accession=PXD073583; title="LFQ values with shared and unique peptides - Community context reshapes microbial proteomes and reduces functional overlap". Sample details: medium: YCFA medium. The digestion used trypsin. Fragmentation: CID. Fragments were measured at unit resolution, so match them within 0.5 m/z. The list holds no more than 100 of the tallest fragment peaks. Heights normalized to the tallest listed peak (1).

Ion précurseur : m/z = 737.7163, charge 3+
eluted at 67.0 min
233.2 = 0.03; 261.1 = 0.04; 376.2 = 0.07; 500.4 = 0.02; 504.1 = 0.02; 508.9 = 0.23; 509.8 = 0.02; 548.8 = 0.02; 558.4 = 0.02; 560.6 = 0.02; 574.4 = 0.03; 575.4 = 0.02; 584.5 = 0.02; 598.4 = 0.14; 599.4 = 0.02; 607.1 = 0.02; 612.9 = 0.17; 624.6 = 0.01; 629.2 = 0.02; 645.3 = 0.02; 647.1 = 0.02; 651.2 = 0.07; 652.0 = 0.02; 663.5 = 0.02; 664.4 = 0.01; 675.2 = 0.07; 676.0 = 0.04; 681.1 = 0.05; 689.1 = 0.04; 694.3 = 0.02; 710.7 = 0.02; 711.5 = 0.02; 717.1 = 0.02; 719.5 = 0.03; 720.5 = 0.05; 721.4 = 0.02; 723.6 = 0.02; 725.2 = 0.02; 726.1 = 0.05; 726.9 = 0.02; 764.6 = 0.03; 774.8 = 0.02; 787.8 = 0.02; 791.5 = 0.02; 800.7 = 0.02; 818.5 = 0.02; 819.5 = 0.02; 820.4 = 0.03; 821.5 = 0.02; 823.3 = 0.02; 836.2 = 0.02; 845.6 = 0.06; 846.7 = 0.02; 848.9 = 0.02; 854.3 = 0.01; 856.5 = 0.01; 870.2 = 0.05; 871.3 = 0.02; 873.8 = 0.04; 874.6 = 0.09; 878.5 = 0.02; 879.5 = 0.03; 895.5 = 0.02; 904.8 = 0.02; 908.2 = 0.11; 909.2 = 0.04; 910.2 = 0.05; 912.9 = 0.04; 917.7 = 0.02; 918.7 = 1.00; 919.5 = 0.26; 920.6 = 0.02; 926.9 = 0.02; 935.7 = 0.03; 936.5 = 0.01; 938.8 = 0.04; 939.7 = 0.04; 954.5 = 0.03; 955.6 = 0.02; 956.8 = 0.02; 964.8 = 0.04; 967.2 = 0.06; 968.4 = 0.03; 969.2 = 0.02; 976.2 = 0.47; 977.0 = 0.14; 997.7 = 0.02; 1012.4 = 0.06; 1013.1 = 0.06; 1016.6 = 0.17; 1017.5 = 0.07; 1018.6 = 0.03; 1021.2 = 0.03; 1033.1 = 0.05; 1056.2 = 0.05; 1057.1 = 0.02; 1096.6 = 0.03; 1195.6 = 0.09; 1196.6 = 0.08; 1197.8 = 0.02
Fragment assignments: a2 233.2 | b2 261.1 | b3 376.2 | y9++ 508.9 | y5 574.4 | b10++ 598.4 | y16+++ 612.9 | y7 818.5 | b7 820.4 | y16++ 918.7 | y17++ 976.2 | y9 1016.6 | y9 isotope 1017.5 | b9 1096.6 | b10 1195.6 | b10 isotope 1196.6
Top hit: FLDPPLHEFVPTEDADIKK
Est. probability: 0.99
Also possible: none found
Modified residues: none | Chemical formula: C103H155N23O31 | Theoretical neutral mass: 2210.1259 Da | Bonds covered: 7 of 18 | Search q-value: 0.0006 | Neutral mass: 2210.127 Da | Residues the ladder does not order: F1-L2, P4-H7, E8-F9, P11-T12, E13-D14, A15-K19